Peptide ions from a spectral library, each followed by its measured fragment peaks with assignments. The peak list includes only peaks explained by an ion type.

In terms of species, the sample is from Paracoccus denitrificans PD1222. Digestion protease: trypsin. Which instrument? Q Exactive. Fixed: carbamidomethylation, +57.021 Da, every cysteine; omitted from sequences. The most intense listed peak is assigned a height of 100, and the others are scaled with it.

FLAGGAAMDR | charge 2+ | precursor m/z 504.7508
86.097 / 100 (Imm-L/I)
101.072 / 7 (internal AG-CO)
112.087 / 2 (Imm-R-NH3)
120.081 / 87 (Imm-F)
129.066 / 6 (internal AG)
157.134 / 20 (internal LA-CO)
158.093 / 3 (y1-NH3)
175.119 / 29 (y1)
185.129 / 12 (internal LA)
186.087 / 3 (internal AGG)
200.102 / 1 (internal GAA)
233.165 / 75 (a2)
257.124 / 3 (internal AGGA)
261.160 / 26 (b2)
332.196 / 2 (b3)
492.223 / 6 (y4)
563.264 / 1 (y5)
620.281 / 6 (y6)
677.304 / 25 (y7)
748.341 / 64 (y8)
861.423 / 3 (y9)
Est. probability: 99%

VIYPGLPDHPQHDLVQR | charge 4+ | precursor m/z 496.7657
155.082 / 58 (internal PG)
175.120 / 11 (y1)
183.149 / 22 (internal LP-CO)
185.165 / 100 (a2)
211.144 / 14 (internal LP)
213.160 / 46 (b2)
226.119 / 5 (internal PQ)
233.129 / 10 (internal YP-CO)
235.119 / 7 (internal HP)
253.093 / 5 (internal DH)
261.123 / 6 (internal YP)
268.166 / 24 (internal PGL)
303.177 / 6 (y2)
318.145 / 11 (internal YPG)
350.146 / 17 (internal PDH)
384.211 / 9 (y6 2+)
402.247 / 9 (y3)
447.893 / 5 (y11 3+)
448.229 / 6 (y11 3+ M+1)
480.247 / 7 (internal PGLPD)
515.331 / 21 (y4)
536.947 / 35 (y14 3+)
556.292 / 14 (y9-H2O 2+)
565.297 / 34 (y9 2+)
617.304 / 11 (internal PGLPDH)
630.357 / 14 (y5)
662.332 / 8 (y11-H2O 2+)
662.830 / 9 (y11-NH3 2+)
671.337 / 82 (y11 2+)
727.879 / 8 (y12 2+)
756.389 / 41 (y13 2+)
767.417 / 20 (y6)
804.916 / 15 (y14 2+)
895.477 / 7 (y7)
992.528 / 50 (b9)
Est. probability: 99%

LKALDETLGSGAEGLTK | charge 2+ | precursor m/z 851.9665
129.103 / 100 (y1-H2O)
242.186 / 25 (b2)
248.160 / 10 (y2)
313.225 / 20 (b3)
418.266 / 9 (y4)
675.374 / 6 (y7)
771.428 / 6 (b7)
819.416 / 38 (y9)
842.968 / 6 (p-H2O 2+)
932.505 / 21 (y10)
1033.556 / 19 (y11)
1162.582 / 9 (y12)
1277.623 / 22 (y13)
1390.720 / 16 (y14)
1461.739 / 40 (y15)
Est. probability: 99%

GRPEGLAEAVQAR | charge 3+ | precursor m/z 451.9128
101.072 / 27 (Imm-Q)
102.056 / 65 (Imm-E)
112.088 / 16 (Imm-R-NH3)
158.093 / 18 (y1-NH3)
175.119 / 100 (y1)
197.104 / 13 (b2-NH3)
214.130 / 7 (b2)
246.156 / 38 (y2)
341.185 / 11 (b7 2+)
357.188 / 15 (y3-NH3)
374.215 / 69 (y3)
456.257 / 15 (y4-NH3)
473.283 / 61 (y4)
497.246 / 59 (b5)
544.320 / 88 (y5)
582.336 / 41 (a6)
610.333 / 66 (b6)
655.352 / 18 (y6-H2O)
673.363 / 62 (y6)
681.370 / 47 (b7)
744.400 / 28 (y7)
782.420 / 10 (a8)
810.411 / 29 (b8)
881.447 / 15 (b9)
Est. probability: 99%

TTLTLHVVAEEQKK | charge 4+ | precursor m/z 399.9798
110.072 / 63 (Imm-H)
129.103 / 68 (y1-H2O)
130.087 / 100 (y1-NH3)
147.113 / 44 (y1)
175.108 / 40 (a2)
185.093 / 13 (b2-H2O)
203.103 / 25 (b2)
275.208 / 13 (y2)
350.218 / 8 (internal LHV)
352.198 / 41 (internal TLH)
451.265 / 16 (internal TLHV)
532.311 / 12 (y4)
534.297 / 33 (y9 2+)
590.839 / 15 (y10 2+)
641.361 / 25 (y11 2+)
661.352 / 15 (y5)
732.390 / 37 (y6)
831.459 / 36 (y7)
930.520 / 22 (y8)
Est. probability: 99%

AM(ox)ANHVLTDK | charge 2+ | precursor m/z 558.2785
84.082 / 95 (Imm-K-NH3)
86.097 / 9 (Imm-L/I)
87.056 / 10 (Imm-N)
101.108 / 8 (Imm-K)
104.053 / 44 (Imm-M)
110.072 / 10 (Imm-H)
129.103 / 98 (y1-H2O)
130.087 / 67 (y1-NH3)
147.113 / 100 (y1)
155.082 / 38 (b2-CH4SO)
219.080 / 39 (b2)
226.119 / 24 (b3-CH4SO)
237.134 / 7 (internal HV)
244.130 / 12 (y2-H2O)
245.113 / 7 (y2-NH3)
252.109 / 6 (internal NH)
262.140 / 59 (y2)
290.117 / 7 (b3)
323.147 / 12 (internal ANH)
363.188 / 43 (y3)
422.215 / 15 (internal ANHV)
449.241 / 15 (y8 2+)
476.273 / 32 (y4)
490.763 / 18 (y9-CH4SO 2+)
522.760 / 14 (y9 2+)
526.281 / 55 (p-CH4SO 2+)
541.219 / 14 (b5)
549.277 / 9 (p-H2O 2+)
575.342 / 17 (y5)
612.294 / 8 (a6)
640.290 / 15 (b6)
689.376 / 9 (b7-CH4SO)
712.401 / 18 (y6)
753.375 / 12 (b7)
790.420 / 9 (b8-CH4SO)
826.442 / 17 (y7)
897.481 / 37 (y8)
905.445 / 7 (b9-CH4SO)
Est. probability: 99%